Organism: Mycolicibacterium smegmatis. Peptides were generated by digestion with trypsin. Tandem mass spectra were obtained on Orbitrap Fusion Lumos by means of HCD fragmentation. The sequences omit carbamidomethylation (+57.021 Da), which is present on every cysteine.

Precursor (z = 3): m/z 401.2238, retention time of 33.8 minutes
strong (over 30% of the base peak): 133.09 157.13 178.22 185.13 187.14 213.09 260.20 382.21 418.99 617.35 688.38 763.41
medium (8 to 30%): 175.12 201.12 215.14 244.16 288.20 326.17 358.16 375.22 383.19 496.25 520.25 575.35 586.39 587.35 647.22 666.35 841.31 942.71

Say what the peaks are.
244.16: y2 +PK; 496.25: y4 +DH; 666.35: y6 +GI; 763.41: y7 +P; 382.21: y7++; 326.17: b3 +LPD

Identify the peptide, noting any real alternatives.
LPDIPGIDHPK
Estimated confidence: almost certain
Not ruled out: none in contention